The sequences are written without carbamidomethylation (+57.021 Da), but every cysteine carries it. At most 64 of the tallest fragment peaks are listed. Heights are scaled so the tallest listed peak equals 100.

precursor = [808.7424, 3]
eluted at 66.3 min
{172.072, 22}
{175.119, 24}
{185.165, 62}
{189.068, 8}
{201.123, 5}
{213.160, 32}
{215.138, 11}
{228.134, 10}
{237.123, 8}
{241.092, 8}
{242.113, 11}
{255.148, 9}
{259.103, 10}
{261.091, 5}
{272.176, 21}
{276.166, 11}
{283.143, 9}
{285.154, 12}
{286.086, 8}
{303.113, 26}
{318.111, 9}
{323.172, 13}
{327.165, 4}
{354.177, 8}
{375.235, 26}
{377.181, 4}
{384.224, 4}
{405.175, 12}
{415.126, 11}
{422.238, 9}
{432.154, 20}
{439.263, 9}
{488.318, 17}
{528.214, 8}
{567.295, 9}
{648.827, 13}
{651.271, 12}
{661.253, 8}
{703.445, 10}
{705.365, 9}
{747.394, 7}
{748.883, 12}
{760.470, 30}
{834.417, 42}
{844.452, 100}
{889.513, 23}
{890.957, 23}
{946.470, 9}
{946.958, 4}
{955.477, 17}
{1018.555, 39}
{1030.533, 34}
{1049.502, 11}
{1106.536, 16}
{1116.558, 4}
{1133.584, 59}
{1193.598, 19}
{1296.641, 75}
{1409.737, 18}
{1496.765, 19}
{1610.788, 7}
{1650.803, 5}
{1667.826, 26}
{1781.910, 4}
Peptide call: VLNGMEIGNSLYDEEGSKIVTR
Posterior probability: 0.99
Modified residues: none
Molecular formula: C103H170N28O37S
Calculated monoisotopic mass: 2423.2002 Da
Share of listed intensity explained: 70%
Backbone bonds with an ion: 19 of 21
Protein: Phosphoglycerate kinase (DPMN_103136, A0A9D4H9A4)
Species: Dreissena polymorpha
Observed mass: 2423.205 Da
Order not shown by the fragments: V1-L2, S17-K18
Assignments:
| m/z | ion |
|---|---|
| 175.119 | y1 |
| 276.166 | y2 |
| 375.235 | y3 |
| 488.318 | y4 |
| 703.445 | y6 |
| 760.470 | y7 |
| 889.513 | y8 |
| 1018.555 | y9 |
| 1133.584 | y10 |
| 567.295 | y10^2 |
| 1296.641 | y11 |
| 648.827 | y11^2 |
| 1409.737 | y12 |
| 705.365 | y12^2 |
| 1496.765 | y13 |
| 748.883 | y13^2 |
| 1610.788 | y14 |
| 1667.826 | y15 |
| 834.417 | y15^2 |
| 890.957 | y16^2 |
| 955.477 | y17^2 |
| 1049.502 | y19^2 |
| 1106.536 | y20^2 |
| 213.160 | b2 |
| 384.224 | b4 |
| 1116.558 | y10-NH3 |
| 1650.803 | y15-NH3 |
| 946.470 | y17-H2O^2 |
| 946.958 | y17-NH3^2 |
| 185.165 | a2 |
| 172.072 | int. NG |
| 189.068 | int. GM |
| 201.123 | int. SL |
| 228.134 | int. LN |
| 241.092 | int. GNS-H2O |
| 259.103 | int. GNS |
| 261.091 | int. ME |
| 285.154 | int. LNG |
| 303.113 | int. NGM |
| 318.111 | int. GME |
| 432.154 | int. NGME |

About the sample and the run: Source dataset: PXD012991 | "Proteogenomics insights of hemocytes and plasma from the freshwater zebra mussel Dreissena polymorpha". This one is from Dreissena polymorpha. Proteolysis was carried out with trypsin. Mass spectrometer used: Q Exactive.